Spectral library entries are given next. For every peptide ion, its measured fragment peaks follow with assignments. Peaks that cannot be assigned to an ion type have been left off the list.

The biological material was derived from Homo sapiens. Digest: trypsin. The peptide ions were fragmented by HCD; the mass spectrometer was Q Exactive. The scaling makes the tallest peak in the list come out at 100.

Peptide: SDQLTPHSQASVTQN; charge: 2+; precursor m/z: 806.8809
101.07 [100] imm(Q)
110.07 [22] imm(H)
133.06 [20] y1
175.07 [15] a2
203.07 [31] b2
243.11 [82] y2-H2O
244.09 [90] y2-NH3
261.12 [42] y2
331.12 [80] b3
345.14 [49] y3-NH3
362.17 [35] y3
444.21 [21] b4
450.21 [16] internal-PHSQ
521.25 [34] internal-PHSQA
533.25 [17] b10(2+)
545.26 [17] b5
608.28 [29] internal-PHSQAS
976.44 [15] b9-H2O
994.45 [33] b9
1065.50 [51] b10
1068.50 [18] y10
1134.52 [50] b11-H2O
1135.50 [29] b11-NH3
1152.53 [67] b11
1169.54 [14] y11
1233.58 [40] b12-H2O
1251.58 [28] b12
1334.62 [23] b13-H2O
1352.66 [16] b13
How sure: 99%

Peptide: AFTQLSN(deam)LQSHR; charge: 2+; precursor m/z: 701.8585
101.07 [25] imm(Q)
110.07 [11] imm(H)
120.08 [53] imm(F)
175.12 [39] y1
191.12 [53] a2
212.10 [11] internal-TQ-H2O
219.11 [45] b2
230.11 [47] internal-TQ
302.15 [13] b3-H2O
312.18 [10] y2
320.16 [13] b3
343.20 [9] internal-TQL
399.21 [19] y3
430.21 [13] b4-H2O
448.22 [8] b4
527.27 [21] y4
533.28 [7] y9-H2O(2+)
533.77 [10] y9-NH3(2+)
640.35 [65] y5
666.34 [7] y11(2+)
755.38 [40] y6
824.40 [6] y7-H2O
842.41 [100] y7
938.47 [16] y8-NH3
955.49 [52] y8
1066.53 [10] y9-NH3
1083.55 [14] y9
1184.61 [16] y10
How sure: 99%

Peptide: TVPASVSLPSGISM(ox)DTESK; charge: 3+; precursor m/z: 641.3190
102.06 [6] imm(E)
129.10 [18] y1-H2O
130.09 [6] y1-NH3
141.10 [12] internal-PA-CO
147.11 [11] y1
157.10 [9] internal-PS-CO
167.08 [5] internal-PS-H2O
169.10 [17] internal-PA
173.13 [100] a2
185.09 [10] internal-PS
187.11 [5] internal-SV
201.12 [26] b2
224.10 [9] internal-PSG-H2O
234.14 [16] y2
238.12 [21] internal-PAS-H2O
242.11 [8] internal-PSG
256.13 [25] internal-PAS
258.14 [4] internal-ASV
280.17 [4] b3-H2O
345.18 [5] y3-H2O
351.20 [7] b4-H2O
355.20 [16] internal-VPAS
369.21 [5] b4
407.17 [5] y7(2+)
438.23 [6] b5-H2O
442.23 [17] internal-PASVS
464.23 [11] y4
527.32 [7] a6
537.30 [24] b6-H2O
552.26 [4] y11-CH4SO(2+)
555.31 [13] b6
575.26 [5] y11-H2O(2+)
579.26 [12] y5
584.26 [16] y11(2+)
662.30 [4] y6-CH4SO
726.30 [8] y6
749.33 [22] y7-CH4SO
813.33 [40] y7
862.42 [4] y8-CH4SO
919.43 [7] y9-CH4SO
983.44 [11] y9
1006.47 [7] y10-CH4SO
1070.46 [14] y10
1103.52 [18] y11-CH4SO
1149.51 [5] y11-H2O
1167.52 [25] y11
How sure: 99%

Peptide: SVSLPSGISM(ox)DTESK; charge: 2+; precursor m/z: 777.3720
129.10 [11] y1-H2O
130.09 [3] y1-NH3
147.11 [4] y1
157.10 [8] internal-PS-CO
159.11 [72] a2
169.10 [3] b2-H2O
173.13 [21] internal-SL-CO
185.09 [9] internal-PS
187.11 [64] b2
201.12 [8] internal-SL
224.10 [4] internal-PSG-H2O
234.14 [12] y2
242.11 [6] internal-PSG
256.13 [100] b3-H2O
274.14 [66] b3
355.20 [7] internal-LPSG
369.21 [20] b4-H2O
464.23 [10] y4
552.27 [8] y11-CH4SO(2+)
575.26 [3] y11-H2O(2+)
579.26 [5] y5
584.26 [50] y11(2+)
640.81 [4] y12(2+)
662.30 [3] y6-CH4SO
726.29 [5] y6
749.33 [14] y7-CH4SO
813.33 [21] y7
919.43 [10] y9-CH4SO
926.41 [3] y8
983.43 [12] y9
1006.47 [11] y10-CH4SO
1070.46 [17] y10
1103.52 [63] y11-CH4SO
1149.51 [8] y11-H2O
1167.52 [89] y11
1367.63 [5] y13
How sure: 99%